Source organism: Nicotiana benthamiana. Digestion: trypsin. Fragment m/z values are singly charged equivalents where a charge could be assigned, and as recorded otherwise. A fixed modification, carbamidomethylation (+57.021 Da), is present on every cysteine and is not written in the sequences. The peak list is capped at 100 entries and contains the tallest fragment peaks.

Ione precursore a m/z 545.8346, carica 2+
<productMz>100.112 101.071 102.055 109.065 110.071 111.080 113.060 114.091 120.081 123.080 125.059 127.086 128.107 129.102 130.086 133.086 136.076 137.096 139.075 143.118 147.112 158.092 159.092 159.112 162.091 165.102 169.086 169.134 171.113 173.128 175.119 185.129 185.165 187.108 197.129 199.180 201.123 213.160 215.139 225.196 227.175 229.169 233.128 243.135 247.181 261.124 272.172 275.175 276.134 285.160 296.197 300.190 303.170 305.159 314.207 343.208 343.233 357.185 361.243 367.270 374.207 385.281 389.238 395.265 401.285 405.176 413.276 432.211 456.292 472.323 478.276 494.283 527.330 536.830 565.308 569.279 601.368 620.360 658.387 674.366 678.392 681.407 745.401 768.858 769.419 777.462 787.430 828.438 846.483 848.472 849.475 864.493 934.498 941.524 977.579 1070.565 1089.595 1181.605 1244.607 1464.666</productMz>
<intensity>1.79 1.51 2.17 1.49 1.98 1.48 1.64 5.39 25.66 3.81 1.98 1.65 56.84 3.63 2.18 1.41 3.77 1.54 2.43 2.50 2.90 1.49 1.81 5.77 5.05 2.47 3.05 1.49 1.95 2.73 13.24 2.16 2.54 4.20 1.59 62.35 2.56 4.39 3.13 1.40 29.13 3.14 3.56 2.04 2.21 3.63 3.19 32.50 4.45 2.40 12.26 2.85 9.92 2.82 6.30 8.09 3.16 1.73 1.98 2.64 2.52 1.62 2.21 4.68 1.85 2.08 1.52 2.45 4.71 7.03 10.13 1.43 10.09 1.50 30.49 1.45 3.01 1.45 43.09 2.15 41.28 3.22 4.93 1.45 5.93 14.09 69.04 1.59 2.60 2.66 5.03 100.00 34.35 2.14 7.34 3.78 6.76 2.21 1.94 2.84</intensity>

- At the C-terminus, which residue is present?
  Residue: arginine (R).

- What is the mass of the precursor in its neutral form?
  1089.655 Da, i.e. (m/z − 1.00728) × 2.

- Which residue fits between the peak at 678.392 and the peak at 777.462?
  The peaks are 99.070 apart, matching valine (V) with residue mass 99.068.

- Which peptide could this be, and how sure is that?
  LLSVLSGVFR
Confidence in the match: 99%

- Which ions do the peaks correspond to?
  - 175.119: y(1)
- 478.276: y(4)
- 565.308: y(5)
- 678.392: y(6)
- 777.462: y(7)
- 389.238: y(7)++
- 864.493: y(8)
- 977.579: y(9)
- 227.175: b(2)
- 314.207: b(3)
- 413.276: b(4)
- 158.092: y(1)-NH3
- 305.159: y(2)-NH3
- 846.483: y(8)-H2O
- 296.197: b(3)-H2O
- 395.265: b(4)-H2O
- 199.180: a(2)
- 385.281: a(4)
- 536.830: precursor-H2O++
- 159.112: internal-SV-CO
- 173.128: internal-LS-CO
- 185.165: internal-VL-CO
- 187.108: internal-SV
- 201.123: internal-LS
- 213.160: internal-VL
- 300.190: internal-LSV
- 120.081: immonium F

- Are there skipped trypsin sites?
  No missed sites.

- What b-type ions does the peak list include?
  b2, b3 and b4.

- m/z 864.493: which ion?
  What appears at m/z 864.493 is y(8), namely the last 8 residues (SVLSGVFR), charge 1+.